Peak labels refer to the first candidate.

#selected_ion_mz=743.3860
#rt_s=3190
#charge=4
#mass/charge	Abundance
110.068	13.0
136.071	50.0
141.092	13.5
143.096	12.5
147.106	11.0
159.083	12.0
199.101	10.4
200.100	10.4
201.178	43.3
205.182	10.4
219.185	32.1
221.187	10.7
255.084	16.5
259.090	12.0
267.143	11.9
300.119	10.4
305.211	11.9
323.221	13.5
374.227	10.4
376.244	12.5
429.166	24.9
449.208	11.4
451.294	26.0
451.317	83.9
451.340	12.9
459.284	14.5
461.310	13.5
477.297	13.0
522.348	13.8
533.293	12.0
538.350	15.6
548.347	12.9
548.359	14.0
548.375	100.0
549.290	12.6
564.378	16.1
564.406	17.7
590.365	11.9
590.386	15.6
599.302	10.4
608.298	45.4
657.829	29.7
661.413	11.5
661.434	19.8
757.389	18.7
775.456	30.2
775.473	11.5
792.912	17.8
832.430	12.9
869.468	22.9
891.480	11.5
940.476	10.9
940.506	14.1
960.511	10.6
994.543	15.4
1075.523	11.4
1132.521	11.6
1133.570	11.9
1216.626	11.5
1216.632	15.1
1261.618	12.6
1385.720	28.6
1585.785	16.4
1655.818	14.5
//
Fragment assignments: whole tag 305.211 | y1 451.317 | b2 461.310 | y2 538.350 | b8-H2O^2 599.302 | b8^2 608.298 | b9^2 657.829 | b11^2 757.389 | b12^2 792.912 | y5 869.468 | y6 940.476 | y8 1216.632 | b10 1385.720 | b13 1655.818
Matches:
1) [iTRAQ8plex]-GVHLMEEDVAQAAVYLASDESK[iTRAQ8plex], probability 99%
Modifications: an iTRAQ 8-plex tag on the N-terminus and an iTRAQ 8-plex tag on K22
Chemical formula: C115[13C]14H208N32[15N]2O43S
Calculated mass: 2969.5266 Da
Mass error: -3.9 ppm
Matched intensity: 28%
Backbone bonds with an ion: 12 of 21
Order not shown by the fragments: G1-V2, H3-D8, Y15-L16, S18-E20

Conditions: The material is from Arachis hypogaea. The sample was digested using trypsin. Spectra from TripleTOF 5600.